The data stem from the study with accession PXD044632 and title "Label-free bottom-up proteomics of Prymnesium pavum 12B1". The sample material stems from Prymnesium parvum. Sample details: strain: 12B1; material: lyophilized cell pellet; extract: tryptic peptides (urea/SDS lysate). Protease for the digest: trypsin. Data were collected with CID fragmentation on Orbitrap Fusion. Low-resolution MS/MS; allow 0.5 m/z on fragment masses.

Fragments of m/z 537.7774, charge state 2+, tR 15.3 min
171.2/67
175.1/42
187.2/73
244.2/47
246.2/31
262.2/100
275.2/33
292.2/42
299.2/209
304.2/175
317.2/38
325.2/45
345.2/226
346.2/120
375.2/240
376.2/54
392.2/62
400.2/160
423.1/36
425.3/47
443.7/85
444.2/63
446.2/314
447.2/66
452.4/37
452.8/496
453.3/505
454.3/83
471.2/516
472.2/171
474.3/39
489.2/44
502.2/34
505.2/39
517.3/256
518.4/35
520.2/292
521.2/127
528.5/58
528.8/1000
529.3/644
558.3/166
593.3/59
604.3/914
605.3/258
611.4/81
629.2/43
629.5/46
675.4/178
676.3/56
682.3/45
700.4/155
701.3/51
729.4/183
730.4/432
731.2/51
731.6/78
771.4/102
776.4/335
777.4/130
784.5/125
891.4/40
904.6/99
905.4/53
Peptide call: AVQTASAAAER
Match confidence: 99%
Modifications: none; Chemical formula: C43H75N15O17; Error: -5.8 ppm; Protein's organism: Prymnesium parvum; Neutral mass: 1073.540 Da; Residues the ladder does not order: A1-V2
Ions assigned: 528.8: precursor-H2O++, 604.3: y6, 471.2: b5, 452.8: y9++, 776.4: y8, 446.2: y4, 605.3: y6 13C, 517.3: y5, 375.2: y3, 299.2: b3, 675.4: y7, 304.2: y2, 472.2: b5 13C, 558.3: b6, 400.2: b4, 700.4: b8, 777.4: y8 13C, 771.4: b9, 904.6: y9, 443.7: y9-H2O++, 611.4: b7-H2O, 171.2: b2, 447.2: y4 13C, 676.3: y7 13C, 376.2: y3 13C, 905.4: y9 13C, 701.3: b8 13C, 682.3: b8-H2O, 629.2: b7, 175.1: y1, 518.4: y5 13C